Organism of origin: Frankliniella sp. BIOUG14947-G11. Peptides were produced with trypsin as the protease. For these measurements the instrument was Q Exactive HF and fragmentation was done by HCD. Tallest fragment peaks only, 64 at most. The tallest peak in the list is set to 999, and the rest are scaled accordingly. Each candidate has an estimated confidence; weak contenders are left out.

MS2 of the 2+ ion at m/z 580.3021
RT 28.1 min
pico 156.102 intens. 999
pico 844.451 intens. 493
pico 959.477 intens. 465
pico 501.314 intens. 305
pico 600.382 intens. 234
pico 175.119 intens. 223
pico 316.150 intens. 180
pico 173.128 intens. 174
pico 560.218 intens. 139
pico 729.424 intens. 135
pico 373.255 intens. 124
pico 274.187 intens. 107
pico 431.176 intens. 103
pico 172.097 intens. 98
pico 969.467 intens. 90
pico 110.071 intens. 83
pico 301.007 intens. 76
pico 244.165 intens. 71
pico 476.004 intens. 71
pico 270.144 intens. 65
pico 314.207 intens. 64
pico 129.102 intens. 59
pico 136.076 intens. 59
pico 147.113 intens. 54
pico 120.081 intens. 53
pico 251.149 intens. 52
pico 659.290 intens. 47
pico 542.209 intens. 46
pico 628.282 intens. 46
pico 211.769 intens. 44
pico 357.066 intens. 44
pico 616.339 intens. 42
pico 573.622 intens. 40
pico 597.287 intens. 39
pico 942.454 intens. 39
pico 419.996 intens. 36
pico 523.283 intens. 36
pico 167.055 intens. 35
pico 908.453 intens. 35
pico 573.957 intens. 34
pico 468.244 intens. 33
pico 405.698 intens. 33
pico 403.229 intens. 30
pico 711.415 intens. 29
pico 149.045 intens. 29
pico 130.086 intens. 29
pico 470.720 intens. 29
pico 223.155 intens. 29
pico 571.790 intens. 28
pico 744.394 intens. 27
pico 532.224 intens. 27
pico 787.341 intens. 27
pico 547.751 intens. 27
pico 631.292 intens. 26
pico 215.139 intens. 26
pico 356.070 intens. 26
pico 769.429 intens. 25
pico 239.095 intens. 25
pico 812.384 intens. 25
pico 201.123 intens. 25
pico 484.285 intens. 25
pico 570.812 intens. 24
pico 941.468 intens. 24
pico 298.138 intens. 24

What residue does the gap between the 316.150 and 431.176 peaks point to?
Gap: 115.026 | Match: aspartate (D) | Residue mass: 115.027

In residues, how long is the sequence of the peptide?
9 residues.

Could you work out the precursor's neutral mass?
1158.590 Da, which is the difference m/z − 1.00728 multiplied by 2.

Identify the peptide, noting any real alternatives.
K(lac)DDEVQVVR (confidence 90%)

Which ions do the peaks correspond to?
a1 (173.128), y1 (175.119), y2 (274.187), b2-H2O (298.138), b2 (316.150), y3 (373.255), b3 (431.176), y4-NH3 (484.285), y4 (501.314), a4 (532.224), b4-H2O (542.209), b4 (560.218), prec-NH3++ (571.790), y5 (600.382), a5 (631.292), b5 (659.290), y6-H2O (711.415), y6 (729.424), b6 (787.341), y7 (844.451), y8-H2O (941.468), y8-NH3 (942.454), y8 (959.477)

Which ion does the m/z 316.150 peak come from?
m/z 316.150, ion b2, the first 2 residues (KD), charge 1+.

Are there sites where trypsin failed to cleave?
Count: 0.

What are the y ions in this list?
y1, y2, y3, y4, y5, y6, y7 and y8.